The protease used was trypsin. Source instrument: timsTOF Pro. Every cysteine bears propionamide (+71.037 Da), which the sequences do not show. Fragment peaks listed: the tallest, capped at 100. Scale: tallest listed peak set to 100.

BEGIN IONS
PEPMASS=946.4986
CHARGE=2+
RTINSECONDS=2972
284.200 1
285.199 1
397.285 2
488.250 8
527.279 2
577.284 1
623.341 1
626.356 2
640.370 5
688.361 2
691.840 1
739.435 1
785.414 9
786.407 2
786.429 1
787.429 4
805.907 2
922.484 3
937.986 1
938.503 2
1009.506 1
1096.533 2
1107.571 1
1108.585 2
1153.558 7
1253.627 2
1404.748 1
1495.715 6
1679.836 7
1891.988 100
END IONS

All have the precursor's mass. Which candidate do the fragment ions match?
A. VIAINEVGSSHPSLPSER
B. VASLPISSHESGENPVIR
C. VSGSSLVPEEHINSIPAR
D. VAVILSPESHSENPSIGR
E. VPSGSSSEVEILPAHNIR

Answer: A
Count of matched b and y ions: 16 for A, 1 for B, 0 for C, 0 for D and 0 for E.

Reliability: near certain, 99%
Assignments: {"b3": 284.200, "b4": 397.285, "y4": 488.250, "y11++": 577.284, "b6-NH3": 623.341, "b6": 640.370, "y6": 688.361, "b7": 739.435, "y7": 785.414, "b16-NH3++": 786.407, "y8": 922.484, "precursor-NH3++": 937.986, "y9": 1009.506, "y10": 1096.533, "b11": 1107.571, "y11": 1153.558, "b14": 1404.748, "y14": 1495.715, "y16": 1679.836, "precursor": 1891.988}